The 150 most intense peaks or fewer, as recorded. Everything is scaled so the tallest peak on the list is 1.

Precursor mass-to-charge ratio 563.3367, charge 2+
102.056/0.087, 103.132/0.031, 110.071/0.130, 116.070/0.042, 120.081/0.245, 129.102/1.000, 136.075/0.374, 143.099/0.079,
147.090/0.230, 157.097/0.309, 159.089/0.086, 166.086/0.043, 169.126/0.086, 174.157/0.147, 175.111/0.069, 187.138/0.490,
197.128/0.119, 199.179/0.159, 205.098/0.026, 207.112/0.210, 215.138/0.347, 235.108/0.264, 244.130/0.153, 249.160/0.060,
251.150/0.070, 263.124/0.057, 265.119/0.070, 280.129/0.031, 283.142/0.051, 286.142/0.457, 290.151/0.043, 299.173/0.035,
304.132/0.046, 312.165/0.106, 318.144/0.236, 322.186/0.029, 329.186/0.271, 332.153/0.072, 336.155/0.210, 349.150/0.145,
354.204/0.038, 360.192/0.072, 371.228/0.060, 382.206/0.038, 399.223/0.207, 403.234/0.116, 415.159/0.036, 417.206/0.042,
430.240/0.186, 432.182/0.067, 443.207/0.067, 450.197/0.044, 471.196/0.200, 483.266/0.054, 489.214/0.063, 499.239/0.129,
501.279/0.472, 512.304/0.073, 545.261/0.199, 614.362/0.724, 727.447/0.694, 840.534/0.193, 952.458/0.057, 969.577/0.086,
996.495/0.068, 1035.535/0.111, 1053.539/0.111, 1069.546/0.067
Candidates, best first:
- GVEILIATPGR (0.99)
Share of listed intensity explained: 43%
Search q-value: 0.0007
Precursor neutral mass: 1124.659 Da
Residues whose order the peaks leave open: G1-V2, T8-R11
Fragment assignments: 102.06 [imm(E)], 129.10 [a2], 157.10 [b2], 286.14 [b3], 299.17 [y6-NH3++], 312.17 [y3-NH3], 371.23 [a4], 399.22 [b4], 430.24 [y4], 483.27 [y5-H2O], 501.28 [y5], 512.30 [b5], 614.36 [y6], 727.45 [y7], 840.53 [y8], 969.58 [y9]

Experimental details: Digestion: trypsin.